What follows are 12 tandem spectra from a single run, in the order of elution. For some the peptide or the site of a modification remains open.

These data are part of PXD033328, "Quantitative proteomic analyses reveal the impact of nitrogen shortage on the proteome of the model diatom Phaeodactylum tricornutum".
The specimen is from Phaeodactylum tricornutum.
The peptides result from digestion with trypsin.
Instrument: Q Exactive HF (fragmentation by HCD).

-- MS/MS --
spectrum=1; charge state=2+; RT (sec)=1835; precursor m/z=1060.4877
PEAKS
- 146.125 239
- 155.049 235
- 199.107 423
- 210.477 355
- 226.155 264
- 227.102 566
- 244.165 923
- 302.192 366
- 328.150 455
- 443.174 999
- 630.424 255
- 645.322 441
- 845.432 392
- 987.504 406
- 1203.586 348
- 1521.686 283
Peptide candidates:
1. GVPETDTSETDAASLGTDQPK picked at isotope +1	probable, 90%
Share of listed intensity explained: 61% | Taxon: Phaeodactylum tricornutum | Observed mass: 2118.961 Da (M+1 peak)
Assignments: 226.155 = a3, 244.165 = y2, 328.150 = int(PET), 443.174 = int(PETD), 645.322 = y6, 845.432 = y8, 987.504 = y10, 1203.586 = y12

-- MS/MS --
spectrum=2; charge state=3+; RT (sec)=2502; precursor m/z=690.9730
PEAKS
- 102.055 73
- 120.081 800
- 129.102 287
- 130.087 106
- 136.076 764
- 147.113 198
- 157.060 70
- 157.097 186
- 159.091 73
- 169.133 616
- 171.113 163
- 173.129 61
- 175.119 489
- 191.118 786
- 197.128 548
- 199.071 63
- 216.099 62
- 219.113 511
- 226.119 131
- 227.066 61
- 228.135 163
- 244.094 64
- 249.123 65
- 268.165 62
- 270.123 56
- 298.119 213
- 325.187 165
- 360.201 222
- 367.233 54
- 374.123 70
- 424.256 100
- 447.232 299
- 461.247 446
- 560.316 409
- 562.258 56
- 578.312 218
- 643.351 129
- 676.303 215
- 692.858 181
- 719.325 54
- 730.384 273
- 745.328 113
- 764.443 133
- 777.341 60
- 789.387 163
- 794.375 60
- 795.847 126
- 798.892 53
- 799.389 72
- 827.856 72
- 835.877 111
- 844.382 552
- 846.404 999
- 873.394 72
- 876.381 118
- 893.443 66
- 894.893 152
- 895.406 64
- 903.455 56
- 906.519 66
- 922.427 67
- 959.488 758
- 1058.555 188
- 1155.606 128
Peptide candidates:
1. AFTPTQSEETYSM(+15.99)VTANR + a sodium ion in place of a proton (+21.982 Da) (site open)	probable, 90%
Taxon: Phaeodactylum tricornutum | Observed mass: 2069.897 Da
Assignments: 102.055 = immonium E, 120.081 = immonium F, 136.076 = immonium Y, 175.119 = y1, 191.118 = a2, 219.113 = b2, 360.201 = y3, 461.247 = y4, 560.316 = y5, 643.351 = y6-CH4SO, 730.384 = y7-CH4SO, 794.375 = y7, 827.856 = y14²⁺, 844.382 = y15-CH4SO²⁺, 876.381 = y15²⁺, 893.443 = y8-CH4SO

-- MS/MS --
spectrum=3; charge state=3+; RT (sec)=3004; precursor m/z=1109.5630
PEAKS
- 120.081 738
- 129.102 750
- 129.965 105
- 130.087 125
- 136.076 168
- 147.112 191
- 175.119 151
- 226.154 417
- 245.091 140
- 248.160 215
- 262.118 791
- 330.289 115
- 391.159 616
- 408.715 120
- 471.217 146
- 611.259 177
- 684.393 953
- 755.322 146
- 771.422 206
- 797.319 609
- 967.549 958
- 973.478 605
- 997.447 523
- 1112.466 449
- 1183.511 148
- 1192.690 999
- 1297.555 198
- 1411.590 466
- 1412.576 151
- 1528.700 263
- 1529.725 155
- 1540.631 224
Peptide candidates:
1. FNEVDPVYQASKPGETASPDPKPVSPPLETK picked at isotope +2	probable, 90%
Share of listed intensity explained: 60% | Taxon: Phaeodactylum tricornutum | Observed mass: 3325.667 Da (M+2 peak)
Assignments: 120.081 = immonium F, 129.102 = y1-H2O, 130.087 = y1-NH3, 136.076 = immonium Y, 147.112 = y1, 226.154 = int(KP), 245.091 = b2-NH3, 248.160 = y2, 262.118 = b2, 391.159 = b3, 684.393 = y6, 771.422 = y7, 967.549 = y9, 1192.690 = y11

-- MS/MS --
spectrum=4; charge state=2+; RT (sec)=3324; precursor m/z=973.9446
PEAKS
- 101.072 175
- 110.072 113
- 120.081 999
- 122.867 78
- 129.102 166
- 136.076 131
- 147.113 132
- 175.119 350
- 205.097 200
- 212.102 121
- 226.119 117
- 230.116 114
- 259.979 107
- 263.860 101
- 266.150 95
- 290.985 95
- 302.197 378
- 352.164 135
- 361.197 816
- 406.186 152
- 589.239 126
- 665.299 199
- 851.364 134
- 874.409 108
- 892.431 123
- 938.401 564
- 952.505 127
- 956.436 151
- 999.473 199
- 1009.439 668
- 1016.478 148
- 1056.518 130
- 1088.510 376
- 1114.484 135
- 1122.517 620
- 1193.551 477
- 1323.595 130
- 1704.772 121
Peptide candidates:
1. FGFANSEALASGETGTAC(+57.02)R picked at isotope +1	probable, 95%
Share of listed intensity explained: 49% | Taxon: Phaeodactylum tricornutum | Observed mass: 1945.875 Da (M+1 peak)
Assignments: 120.081 = immonium F, 175.119 = y1, 205.097 = b2, 352.164 = b3, 406.186 = y3, 665.299 = y6, 851.364 = y8, 938.401 = y9, 1009.439 = y10, 1122.517 = y11, 1193.551 = y12

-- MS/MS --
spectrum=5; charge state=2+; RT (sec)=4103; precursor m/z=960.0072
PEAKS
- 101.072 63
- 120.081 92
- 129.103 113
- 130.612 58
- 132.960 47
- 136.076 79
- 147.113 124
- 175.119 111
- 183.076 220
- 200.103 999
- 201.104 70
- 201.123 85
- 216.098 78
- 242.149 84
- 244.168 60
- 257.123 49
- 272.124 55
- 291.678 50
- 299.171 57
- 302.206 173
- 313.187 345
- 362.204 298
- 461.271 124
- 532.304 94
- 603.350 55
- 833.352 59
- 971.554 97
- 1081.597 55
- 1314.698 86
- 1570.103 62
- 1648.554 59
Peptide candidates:
1. AQIAGVDVEATM(+15.99)LAAVSQK picked at isotope +1	probable, 90%
Share of listed intensity explained: 73% | Taxon: Phaeodactylum tricornutum | Observed mass: 1918.000 Da (M+1 peak)
Assignments: 101.072 = immonium Q, 129.103 = y1-H2O, 147.113 = y1, 183.076 = b2-NH3, 200.103 = b2, 201.104 = b2 isotope, 216.098 = int(SQ), 242.149 = int(QI), 272.124 = int(GVD), 313.187 = b3, 362.204 = y3, 461.271 = y4, 532.304 = y5, 603.350 = y6, 971.554 = y10-CH4SO, 1314.698 = y13-CH4SO

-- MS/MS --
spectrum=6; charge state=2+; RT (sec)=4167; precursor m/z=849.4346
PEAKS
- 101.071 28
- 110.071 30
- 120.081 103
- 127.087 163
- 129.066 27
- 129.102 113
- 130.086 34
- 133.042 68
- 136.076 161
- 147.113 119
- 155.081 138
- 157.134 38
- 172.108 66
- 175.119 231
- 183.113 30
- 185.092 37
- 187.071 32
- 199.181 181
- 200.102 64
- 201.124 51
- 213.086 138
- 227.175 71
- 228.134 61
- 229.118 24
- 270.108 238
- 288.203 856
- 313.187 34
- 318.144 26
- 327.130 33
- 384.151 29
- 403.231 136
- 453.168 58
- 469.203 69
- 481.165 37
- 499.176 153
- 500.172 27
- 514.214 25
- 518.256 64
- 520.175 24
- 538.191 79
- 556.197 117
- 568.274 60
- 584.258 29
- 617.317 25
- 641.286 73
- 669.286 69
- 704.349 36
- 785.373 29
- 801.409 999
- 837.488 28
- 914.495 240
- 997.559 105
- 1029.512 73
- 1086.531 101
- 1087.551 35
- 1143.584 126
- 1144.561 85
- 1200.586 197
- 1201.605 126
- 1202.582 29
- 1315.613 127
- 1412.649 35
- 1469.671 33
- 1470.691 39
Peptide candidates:
1. LLGPDGGGDIPSVDDIR picked at isotope +2	confident, 99%
Share of listed intensity explained: 68% | Taxon: Phaeodactylum tricornutum | Observed mass: 1696.855 Da (M+2 peak)
Assignments: 127.087 = int(GP-CO), 155.081 = int(GP), 175.119 = y1, 185.092 = int(PS), 199.181 = a2, 201.124 = int(DI-CO), 213.086 = int(PD), 227.175 = b2, 229.118 = int(DI), 270.108 = int(GPD), 288.203 = y2, 327.130 = int(GPDG), 384.151 = int(PDGGG), 403.231 = y3, 499.176 = int(PDGGGD), 514.214 = int(PSVDD), 518.256 = y4, 617.317 = y5, 704.349 = y6, 801.409 = y7, 914.495 = y8, 1029.512 = y9, 1086.531 = y10, 1143.584 = y11, 1200.586 = y12, 1315.613 = y13, 1412.649 = y14, 1469.671 = y15

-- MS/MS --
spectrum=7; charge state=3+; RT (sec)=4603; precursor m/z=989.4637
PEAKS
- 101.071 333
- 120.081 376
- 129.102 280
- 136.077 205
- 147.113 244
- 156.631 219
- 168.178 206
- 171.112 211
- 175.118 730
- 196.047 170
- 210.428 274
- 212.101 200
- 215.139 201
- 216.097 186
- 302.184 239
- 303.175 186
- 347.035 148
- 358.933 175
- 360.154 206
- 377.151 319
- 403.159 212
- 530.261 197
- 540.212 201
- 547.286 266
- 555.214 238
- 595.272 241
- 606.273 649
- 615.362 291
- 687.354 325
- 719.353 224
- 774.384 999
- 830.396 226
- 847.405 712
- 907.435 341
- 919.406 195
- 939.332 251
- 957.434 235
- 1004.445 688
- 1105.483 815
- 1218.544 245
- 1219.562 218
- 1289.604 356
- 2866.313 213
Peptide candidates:
1. M(+15.99)TQYQYNLNTSNVTALTDDSPTWQR picked at isotope +3	likely, 75%
2. M(+15.99)TQYQYNLNTSN(+0.98)VTALTDDSPTWQR picked at isotope +2	unlikely, 5%
3. something unlisted	unlikely, 20%
Observed mass: 2965.369 Da (M+3 peak)
Assignments, assuming the first: 101.071 = immonium Q, 136.077 = immonium Y, 175.118 = y1, 303.175 = y2, 377.151 = b3, 540.212 = b4, 687.354 = y5, 774.384 = y6, 1004.445 = y8, 1105.483 = y9, 1289.604 = y11

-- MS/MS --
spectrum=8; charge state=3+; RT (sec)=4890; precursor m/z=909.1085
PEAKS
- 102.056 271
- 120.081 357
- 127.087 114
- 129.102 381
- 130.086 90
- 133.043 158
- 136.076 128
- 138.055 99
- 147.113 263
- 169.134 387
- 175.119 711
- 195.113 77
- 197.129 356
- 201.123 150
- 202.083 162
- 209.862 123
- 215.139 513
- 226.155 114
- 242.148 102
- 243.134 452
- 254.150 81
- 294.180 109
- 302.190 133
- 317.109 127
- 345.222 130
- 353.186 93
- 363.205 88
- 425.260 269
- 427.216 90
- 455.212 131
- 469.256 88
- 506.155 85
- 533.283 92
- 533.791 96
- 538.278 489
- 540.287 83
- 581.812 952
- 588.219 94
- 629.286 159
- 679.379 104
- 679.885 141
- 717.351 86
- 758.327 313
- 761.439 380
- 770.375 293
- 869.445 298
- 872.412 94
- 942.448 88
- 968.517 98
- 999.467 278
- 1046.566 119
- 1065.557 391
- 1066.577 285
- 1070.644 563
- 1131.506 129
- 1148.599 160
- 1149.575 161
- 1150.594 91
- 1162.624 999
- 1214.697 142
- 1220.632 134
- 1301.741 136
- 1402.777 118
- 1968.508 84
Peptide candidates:
1. LEETLTC(+57.02)DEVELEPPVVTEDLHR picked at isotope +2	probable, 90%
Share of listed intensity explained: 42% | Taxon: Phaeodactylum tricornutum | Observed mass: 2724.304 Da (M+2 peak)
Assignments: 102.056 = immonium E, 133.043 = immonium C(cam), 175.119 = y1, 215.139 = a2, 243.134 = b2, 294.180 = int(PPV), 425.260 = y3, 455.212 = b4-H2O, 506.155 = int(TC(+57.02)DE), 533.283 = y9²⁺, 540.287 = y4, 581.812 = y10²⁺, 770.375 = y6, 869.445 = y7, 968.517 = y8, 1065.557 = y9, 1162.624 = y10

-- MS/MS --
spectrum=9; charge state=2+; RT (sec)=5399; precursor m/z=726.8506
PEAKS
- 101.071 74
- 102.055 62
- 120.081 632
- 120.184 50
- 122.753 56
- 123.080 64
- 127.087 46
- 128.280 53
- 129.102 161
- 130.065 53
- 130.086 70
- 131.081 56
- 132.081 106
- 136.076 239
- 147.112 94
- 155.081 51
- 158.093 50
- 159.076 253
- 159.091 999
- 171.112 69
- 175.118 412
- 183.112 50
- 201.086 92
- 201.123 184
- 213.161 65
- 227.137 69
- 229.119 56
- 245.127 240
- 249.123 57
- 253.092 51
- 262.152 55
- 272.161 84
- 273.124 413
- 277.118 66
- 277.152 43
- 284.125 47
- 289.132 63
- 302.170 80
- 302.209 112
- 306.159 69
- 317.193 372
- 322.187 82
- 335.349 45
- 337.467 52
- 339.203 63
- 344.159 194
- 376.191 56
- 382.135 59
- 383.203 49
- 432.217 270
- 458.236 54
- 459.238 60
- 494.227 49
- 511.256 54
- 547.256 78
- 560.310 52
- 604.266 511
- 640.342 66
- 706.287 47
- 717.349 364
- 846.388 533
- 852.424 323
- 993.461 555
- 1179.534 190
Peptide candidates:
1. TGLWFEIGDDAAR picked at isotope +2	confident, 99%
Share of listed intensity explained: 58% | Taxon: Phaeodactylum tricornutum | Observed mass: 1451.687 Da (M+2 peak)
Assignments: 102.055 = immonium E, 120.081 = immonium F, 131.081 = a2, 158.093 = y1-NH3, 159.076 = b2, 159.091 = immonium W, 171.112 = int(GL), 175.118 = y1, 249.123 = int(FE-CO), 272.161 = b3, 277.118 = int(FE), 317.193 = y3, 432.217 = y4, 458.236 = b4, 547.256 = y5, 604.266 = y6, 717.349 = y7, 846.388 = y8, 993.461 = y9, 1179.534 = y10

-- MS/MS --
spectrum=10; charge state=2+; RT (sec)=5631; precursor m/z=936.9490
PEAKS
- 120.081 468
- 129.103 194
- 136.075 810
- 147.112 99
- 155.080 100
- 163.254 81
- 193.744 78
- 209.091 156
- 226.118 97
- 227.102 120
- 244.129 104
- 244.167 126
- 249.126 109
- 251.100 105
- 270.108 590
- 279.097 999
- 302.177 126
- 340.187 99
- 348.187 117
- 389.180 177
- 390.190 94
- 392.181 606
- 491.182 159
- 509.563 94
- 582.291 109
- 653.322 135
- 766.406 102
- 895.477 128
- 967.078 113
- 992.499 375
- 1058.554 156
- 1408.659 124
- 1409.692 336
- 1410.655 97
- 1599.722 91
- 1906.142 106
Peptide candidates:
1. YDLAPGDFPEIASFSNK picked at isotope +2	confident, 99%
Share of listed intensity explained: 73% | Taxon: Phaeodactylum tricornutum | Observed mass: 1871.883 Da (M+2 peak)
Assignments: 120.081 = immonium F, 129.103 = y1-H2O, 136.075 = immonium Y, 147.112 = y1, 155.080 = int(PG), 209.091 = int(PE-H2O), 226.118 = int(APG), 227.102 = int(PE), 244.129 = y2-NH3, 251.100 = a2, 270.108 = int(PGD), 279.097 = b2, 340.187 = int(PEI), 348.187 = y3, 392.181 = b3, 582.291 = y5, 653.322 = y6, 766.406 = y7, 992.499 = y9, 1408.659 = y13

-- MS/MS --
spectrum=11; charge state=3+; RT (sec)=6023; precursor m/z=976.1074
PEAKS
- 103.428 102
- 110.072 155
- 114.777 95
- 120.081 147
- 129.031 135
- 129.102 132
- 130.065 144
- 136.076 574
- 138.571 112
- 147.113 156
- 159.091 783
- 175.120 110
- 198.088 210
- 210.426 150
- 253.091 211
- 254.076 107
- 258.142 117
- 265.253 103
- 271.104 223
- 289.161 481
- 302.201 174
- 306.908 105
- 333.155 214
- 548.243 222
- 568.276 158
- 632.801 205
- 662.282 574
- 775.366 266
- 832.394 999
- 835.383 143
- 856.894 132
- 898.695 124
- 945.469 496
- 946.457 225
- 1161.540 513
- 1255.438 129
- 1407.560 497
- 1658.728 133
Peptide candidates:
1. DKNQVYQDTEDEWLSELGLNSGDGGR picked at isotope +1	likely, 65%
2. DKN(+0.98)QVYQDTEDEWLSELGLNSGDGGR	unlikely, 15%
3. something unlisted	unlikely, 20%
Observed mass: 2925.300 Da (M+1 peak)
Assignments, assuming the first: 136.076 = immonium Y, 159.091 = immonium W, 175.120 = y1, 289.161 = y3, 548.243 = y6, 568.276 = b5-NH3, 662.282 = y7, 775.366 = y8, 832.394 = y9, 945.469 = y10, 1161.540 = y12

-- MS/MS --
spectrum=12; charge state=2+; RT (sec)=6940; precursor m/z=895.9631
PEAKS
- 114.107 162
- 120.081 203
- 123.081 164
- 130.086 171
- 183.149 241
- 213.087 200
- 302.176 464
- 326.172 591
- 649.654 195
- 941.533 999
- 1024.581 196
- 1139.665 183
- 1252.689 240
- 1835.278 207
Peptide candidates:
1. DPIFDLM(+15.99)PVLTNLER picked at isotope +2	possible, 60%
2. something unlisted	possible, 40%
Observed mass: 1789.912 Da (M+2 peak)
Assignments: 120.081 = immonium F, 213.087 = b2, 326.172 = b3, 941.533 = y8, 1024.581 = y9-CH4SO, 1252.689 = y11-CH4SO